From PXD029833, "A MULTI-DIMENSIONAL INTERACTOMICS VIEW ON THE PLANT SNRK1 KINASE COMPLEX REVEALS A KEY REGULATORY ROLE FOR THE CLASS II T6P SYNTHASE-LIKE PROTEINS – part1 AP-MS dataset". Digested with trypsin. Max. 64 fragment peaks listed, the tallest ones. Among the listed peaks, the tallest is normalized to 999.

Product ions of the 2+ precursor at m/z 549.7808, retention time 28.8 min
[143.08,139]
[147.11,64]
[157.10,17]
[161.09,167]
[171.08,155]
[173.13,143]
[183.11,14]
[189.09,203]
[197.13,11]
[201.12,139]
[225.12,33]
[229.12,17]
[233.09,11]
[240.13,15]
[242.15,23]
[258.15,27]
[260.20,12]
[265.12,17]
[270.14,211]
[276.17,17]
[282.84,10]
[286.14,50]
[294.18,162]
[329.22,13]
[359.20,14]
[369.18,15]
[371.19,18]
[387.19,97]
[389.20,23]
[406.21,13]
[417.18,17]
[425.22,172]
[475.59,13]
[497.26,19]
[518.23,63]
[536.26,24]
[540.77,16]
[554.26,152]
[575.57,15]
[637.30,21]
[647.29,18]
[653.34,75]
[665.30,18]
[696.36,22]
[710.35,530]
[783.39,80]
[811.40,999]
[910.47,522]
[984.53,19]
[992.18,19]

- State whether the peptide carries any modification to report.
  No, none to report.

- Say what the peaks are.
  y1: 147.11
y2: 294.18
y3: 425.22
y4: 554.26
y5: 653.34
y6: 710.35
y7: 811.40
y7(2+): 406.21
y8: 910.47
b2: 189.09
b4: 389.20
y2-H2O: 276.17
y4-H2O: 536.26
y9-H2O(2+): 497.26
b2-H2O: 171.08
b3-H2O: 270.14
b4-H2O: 371.19
a2: 161.09
p-H2O(2+): 540.77
internal GV: 157.10
internal TV-CO: 173.13
internal TV-H2O: 183.11
internal TV: 201.12
internal VE: 229.12
internal VTG-H2O: 240.13
internal VTG: 258.15
internal GVE: 286.14
internal TGVE: 387.19
internal GVEM: 417.18

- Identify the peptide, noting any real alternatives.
  1. STVTGVEMFK (0.99)

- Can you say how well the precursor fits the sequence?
  Using the theoretical m/z of 549.7786, one obtains an error of +4.0 ppm.

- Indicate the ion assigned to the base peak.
  That's y7 at m/z 811.40, in other words the last 7 residues (TGVEMFK), charge 1+.